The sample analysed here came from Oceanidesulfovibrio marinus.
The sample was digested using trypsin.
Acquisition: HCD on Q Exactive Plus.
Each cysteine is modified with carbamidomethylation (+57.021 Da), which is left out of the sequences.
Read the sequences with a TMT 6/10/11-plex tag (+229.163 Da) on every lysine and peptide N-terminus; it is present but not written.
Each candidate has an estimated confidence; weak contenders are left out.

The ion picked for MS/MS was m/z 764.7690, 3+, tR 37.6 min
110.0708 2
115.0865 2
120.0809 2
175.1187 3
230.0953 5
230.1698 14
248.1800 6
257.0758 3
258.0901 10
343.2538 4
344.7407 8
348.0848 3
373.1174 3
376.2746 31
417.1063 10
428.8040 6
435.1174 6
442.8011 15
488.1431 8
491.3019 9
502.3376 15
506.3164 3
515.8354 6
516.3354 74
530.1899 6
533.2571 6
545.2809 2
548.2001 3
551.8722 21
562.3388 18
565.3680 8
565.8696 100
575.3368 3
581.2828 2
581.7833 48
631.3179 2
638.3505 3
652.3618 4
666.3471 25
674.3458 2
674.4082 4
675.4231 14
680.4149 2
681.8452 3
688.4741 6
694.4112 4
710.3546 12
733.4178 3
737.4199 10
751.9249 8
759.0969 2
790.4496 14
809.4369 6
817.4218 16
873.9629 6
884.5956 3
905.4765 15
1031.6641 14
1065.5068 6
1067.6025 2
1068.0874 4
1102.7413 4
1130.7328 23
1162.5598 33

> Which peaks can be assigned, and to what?
| m/z | ion |
|---|---|
| 376.27 | y_1 |
| 491.30 | y_2 |
| 562.34 | y_3 |
| 675.42 | y_4 |
| 790.45 | y_5 |
| 905.48 | y_6 |
| 1065.51 | y_7 |
| 533.26 | y_7^2 |
| 1162.56 | y_8 |
| 581.78 | y_8^2 |
| 631.32 | y_9^2 |
| 688.47 | b_2 |
| 344.74 | b_2^2 |
| 884.60 | b_4 |
| 442.80 | b_4^2 |
| 1031.66 | b_5 |
| 516.34 | b_5^2 |
| 1130.73 | b_6 |
| 565.87 | b_6^2 |
| 694.41 | b_8^2 |
| 751.92 | b_9^2 |
| 809.44 | b_10^2 |
| 1102.74 | a_6 |
| 759.10 | precursor-NH3^3 |
| 230.10 | internal PC-CO |
| 258.09 | internal PC |
| 373.12 | internal PCN[Deamidated] |
| 488.14 | internal PCN[Deamidated]D |
| 120.08 | imm. F |
| 230.17 | intact tag |

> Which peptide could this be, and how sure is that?
TKPVFVPCN[Deamidated]DIADK (confidence 99%)

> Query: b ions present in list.
b2, b4, b5, b6, b8, b9 and b10.

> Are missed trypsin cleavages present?
The peptide contains none.